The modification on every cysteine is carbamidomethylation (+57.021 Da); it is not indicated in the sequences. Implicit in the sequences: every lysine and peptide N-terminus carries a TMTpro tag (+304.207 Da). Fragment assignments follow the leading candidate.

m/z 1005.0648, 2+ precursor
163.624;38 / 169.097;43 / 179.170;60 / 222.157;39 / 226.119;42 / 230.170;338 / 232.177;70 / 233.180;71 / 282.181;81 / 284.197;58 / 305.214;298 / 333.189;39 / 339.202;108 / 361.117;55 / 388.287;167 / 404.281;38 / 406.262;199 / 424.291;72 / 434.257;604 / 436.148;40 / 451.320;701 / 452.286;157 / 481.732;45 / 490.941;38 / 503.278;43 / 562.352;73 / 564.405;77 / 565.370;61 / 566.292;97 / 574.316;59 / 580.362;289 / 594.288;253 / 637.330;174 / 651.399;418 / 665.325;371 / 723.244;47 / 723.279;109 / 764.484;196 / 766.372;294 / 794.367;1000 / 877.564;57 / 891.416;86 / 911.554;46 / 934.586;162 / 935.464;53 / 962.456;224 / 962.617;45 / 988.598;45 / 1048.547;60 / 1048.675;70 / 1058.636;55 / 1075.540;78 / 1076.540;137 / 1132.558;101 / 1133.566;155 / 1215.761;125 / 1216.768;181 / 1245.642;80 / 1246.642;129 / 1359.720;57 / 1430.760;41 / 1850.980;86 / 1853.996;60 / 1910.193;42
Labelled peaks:
169.097: PA internal
282.181: PAL internal
284.197: LGL internal
305.214: cleaved tag
339.202: PALG internal
361.117: CAE internal
406.262: a1
434.257: b1
451.320: y1
452.286: PALGL internal
562.352: y2-H2O
565.370: PALGLL internal
566.292: a2
580.362: y2
594.288: b2
637.330: a3
651.399: y3
665.325: b3
764.484: y4
766.372: a4
794.367: b4
877.564: y5
891.416: b5
934.586: y6
962.456: b6
1075.540: b7
1132.558: b8
1215.761: y9
1216.768: y9 13C
1245.642: b9
Possible sequences:
#1 ECAEPALGLLAEK | 99%
Modified residues: only the fixed ones; Molecular formula: C76[13C]14H151N17[15N]4O27S; Calculated mass: 2008.1160 Da; Share of listed intensity explained: 72%; Taxon: Rattus norvegicus; Precursor neutral mass: 2008.115 Da; Order taken from the database: none

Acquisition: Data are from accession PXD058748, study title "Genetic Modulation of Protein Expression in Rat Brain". The sample comes from Rattus norvegicus. Recorded for this sample: material: whole brain. Proteolysis: trypsin. The spectra come from Orbitrap Fusion, and fragmentation was by HCD.